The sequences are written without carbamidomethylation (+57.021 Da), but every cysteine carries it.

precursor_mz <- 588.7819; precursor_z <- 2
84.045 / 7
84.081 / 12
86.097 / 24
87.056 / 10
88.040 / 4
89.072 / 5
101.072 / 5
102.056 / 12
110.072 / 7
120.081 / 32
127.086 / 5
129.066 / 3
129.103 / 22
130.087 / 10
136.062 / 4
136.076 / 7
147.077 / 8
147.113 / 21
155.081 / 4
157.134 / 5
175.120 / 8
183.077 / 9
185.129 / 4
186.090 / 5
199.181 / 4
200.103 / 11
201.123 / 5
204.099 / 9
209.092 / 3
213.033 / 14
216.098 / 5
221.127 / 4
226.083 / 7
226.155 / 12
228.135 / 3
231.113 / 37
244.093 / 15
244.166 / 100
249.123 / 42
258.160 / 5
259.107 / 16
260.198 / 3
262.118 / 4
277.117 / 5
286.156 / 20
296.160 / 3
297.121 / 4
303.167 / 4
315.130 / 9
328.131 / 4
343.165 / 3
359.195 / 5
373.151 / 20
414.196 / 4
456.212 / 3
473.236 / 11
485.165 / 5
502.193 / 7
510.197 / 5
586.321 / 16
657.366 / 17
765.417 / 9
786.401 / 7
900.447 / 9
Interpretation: EFNEALNDPK (confident)
Calculated mass: 1175.5459 Da
Explained intensity: 69%
Bonds covered: 8 of 9
Protein: EGF-like domain-containing protein (C09F9.2, O62055)
Protein positions: 1355-1364
Taxon: Caenorhabditis elegans
Peak identities: 84.045 Imm-E-H2O, 84.081 Imm-K-NH3, 86.097 Imm-L/I, 87.056 Imm-N, 88.040 Imm-D, 102.056 a1, 120.081 Imm-F, 129.103 y1-H2O, 130.087 y1-NH3, 147.113 y1, 157.134 internal-AL-CO, 185.129 internal-AL, 216.098 internal-NE-CO, 226.083 internal-NE-H2O, 226.155 y2-H2O, 228.135 internal-LN, 244.093 internal-NE, 244.166 y2, 249.123 a2, 259.107 b2-H2O, 262.118 internal-FN, 277.117 b2, 297.121 internal-NEA-H2O, 315.130 internal-NEA, 343.165 internal-LND, 359.195 y3, 373.151 b3-H2O, 456.212 y4-NH3, 473.236 y4, 502.193 b4-H2O, 586.321 y5, 657.366 y6, 786.401 y7, 900.447 y8

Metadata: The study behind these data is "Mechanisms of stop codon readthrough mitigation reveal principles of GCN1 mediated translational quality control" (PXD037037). The study's record names Caenorhabditis elegans and Homo sapiens. Protein cleavage by trypsin. Spectra from Q Exactive HF, fragmentation method HCD.